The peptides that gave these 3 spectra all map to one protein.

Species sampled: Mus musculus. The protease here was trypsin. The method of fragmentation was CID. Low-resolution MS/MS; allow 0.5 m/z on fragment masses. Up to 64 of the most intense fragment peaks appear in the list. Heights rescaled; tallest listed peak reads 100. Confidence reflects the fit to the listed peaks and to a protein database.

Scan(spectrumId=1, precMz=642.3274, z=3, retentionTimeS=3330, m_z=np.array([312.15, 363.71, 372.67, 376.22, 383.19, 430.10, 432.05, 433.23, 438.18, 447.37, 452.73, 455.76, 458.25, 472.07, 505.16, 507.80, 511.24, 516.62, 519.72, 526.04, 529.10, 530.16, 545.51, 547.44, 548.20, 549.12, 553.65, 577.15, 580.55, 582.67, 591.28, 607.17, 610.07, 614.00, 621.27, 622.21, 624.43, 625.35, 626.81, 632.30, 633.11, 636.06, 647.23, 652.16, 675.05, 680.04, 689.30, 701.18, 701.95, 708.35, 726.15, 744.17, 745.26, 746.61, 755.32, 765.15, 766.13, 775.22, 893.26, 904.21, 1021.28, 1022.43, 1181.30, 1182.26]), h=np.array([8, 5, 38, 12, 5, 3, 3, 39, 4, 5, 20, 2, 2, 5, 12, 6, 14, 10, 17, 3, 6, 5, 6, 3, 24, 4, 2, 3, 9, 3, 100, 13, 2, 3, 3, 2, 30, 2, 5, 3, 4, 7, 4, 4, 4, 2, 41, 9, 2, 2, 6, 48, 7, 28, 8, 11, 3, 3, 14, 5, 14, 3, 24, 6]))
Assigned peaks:
376.22 y1 +K(+229.16)
433.23 y2 +G
548.20 y3 +D
647.23 y4 +V
744.17 y5 +P
372.67 y5²⁺
904.21 y6 +C(+57.02)
452.73 y6²⁺
516.62 y7²⁺ +Q
580.55 y8²⁺ +Q
505.16 b2 +(+229.16)-DC(+57.02)
652.16 b3 +F
765.15 b4 +L
893.26 b5 +Q
1021.28 b6 +Q
511.24 b6²⁺
1181.30 b7 +C(+57.02)
591.28 b7²⁺
689.30 b9²⁺ +PV
746.61 b10²⁺ +D
775.22 b11²⁺ +G
549.12 y3+i
745.26 y5+i
766.13 b4+i
1022.43 b6+i
1182.26 b7+i
What it could be: {"(+229.16)-DC(+57.02)FLQQC(+57.02)PVDGK(+229.16)": "99%"}

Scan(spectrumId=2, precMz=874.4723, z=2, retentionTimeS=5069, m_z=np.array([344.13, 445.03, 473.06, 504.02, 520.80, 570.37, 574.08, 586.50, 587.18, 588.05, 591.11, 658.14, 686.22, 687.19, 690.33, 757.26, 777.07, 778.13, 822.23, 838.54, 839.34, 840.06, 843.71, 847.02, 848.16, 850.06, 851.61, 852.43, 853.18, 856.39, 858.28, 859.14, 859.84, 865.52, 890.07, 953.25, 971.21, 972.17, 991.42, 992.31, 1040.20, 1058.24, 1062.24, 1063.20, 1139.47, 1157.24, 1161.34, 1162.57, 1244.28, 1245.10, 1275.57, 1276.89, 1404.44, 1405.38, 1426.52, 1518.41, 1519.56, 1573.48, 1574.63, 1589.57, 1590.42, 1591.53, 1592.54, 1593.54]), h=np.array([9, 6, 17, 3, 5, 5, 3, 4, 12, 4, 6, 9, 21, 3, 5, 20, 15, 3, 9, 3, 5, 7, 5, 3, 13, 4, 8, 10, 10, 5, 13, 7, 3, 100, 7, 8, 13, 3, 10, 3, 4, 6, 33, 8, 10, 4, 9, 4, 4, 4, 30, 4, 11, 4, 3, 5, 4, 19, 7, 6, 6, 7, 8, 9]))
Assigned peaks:
504.02 y4
591.11 y5 +S
690.33 y6 +V
777.07 y7 +S
991.42 y9 +TL
1062.24 y10 +A
1161.34 y11 +V
1275.57 y12 +N
1404.44 y13 +E
344.13 b1 +(+229.16)-N
473.06 b2 +E
587.18 b3 +N
686.22 b4 +V
757.26 b5 +A
858.28 b6 +T
971.21 b7 +L
1058.24 b8 +S
1573.48 b13
574.08 y5-NH3
953.25 b7-H2O
1139.47 b9-H2O
1426.52 b12-H2O
445.03 a2
658.14 a4
865.52 p-H2O²⁺
588.05 b3+i
687.19 b4+i
778.13 y7+i
859.14 b6+i
972.17 b7+i
992.31 y9+i
1063.20 y10+i
1405.38 y13+i
1574.63 b13+i
What it could be: {"(+229.16)-NENVATLSVSSLER": "99%"}

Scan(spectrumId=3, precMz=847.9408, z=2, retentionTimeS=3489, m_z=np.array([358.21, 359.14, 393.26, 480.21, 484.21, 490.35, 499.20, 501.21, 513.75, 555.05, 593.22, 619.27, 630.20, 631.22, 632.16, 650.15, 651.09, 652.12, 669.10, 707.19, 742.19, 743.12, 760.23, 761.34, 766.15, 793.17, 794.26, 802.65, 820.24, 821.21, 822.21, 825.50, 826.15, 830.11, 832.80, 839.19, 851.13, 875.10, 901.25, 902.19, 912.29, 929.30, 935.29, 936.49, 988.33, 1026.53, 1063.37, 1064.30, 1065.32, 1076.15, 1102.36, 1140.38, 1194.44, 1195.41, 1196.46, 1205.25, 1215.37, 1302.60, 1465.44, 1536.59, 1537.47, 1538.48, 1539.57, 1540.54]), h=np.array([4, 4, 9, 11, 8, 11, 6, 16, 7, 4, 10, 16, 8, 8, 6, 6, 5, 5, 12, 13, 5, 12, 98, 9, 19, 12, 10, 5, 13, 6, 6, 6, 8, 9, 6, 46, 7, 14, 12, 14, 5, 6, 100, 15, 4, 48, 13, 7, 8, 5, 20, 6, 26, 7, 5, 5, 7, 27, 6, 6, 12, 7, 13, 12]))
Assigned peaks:
501.21 y4
760.23 y6 +QM
875.10 y7 +D
988.33 y8 +I
1102.36 y9 +N
1215.37 y10 +I
1302.60 y11 +S
393.26 b1 +(+229.16)-Y
480.21 b2 +S
593.22 b3 +I
707.19 b4 +N
820.24 b5 +I
935.29 b6 +D
1063.37 b7 +Q
1194.44 b8 +M
484.21 y4-NH3
742.19 y6-H2O
743.12 y6-NH3
839.19 p-H2O²⁺
761.34 y6+i
821.21 b5+i
936.49 b6+i
1064.30 b7+i
1195.41 b8+i
What it could be: {"(+229.16)-YSINIDQMPQTR": "99%"}

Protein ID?
Adhesion G protein-coupled receptor B1 (Adgrb1, Q3UHD1).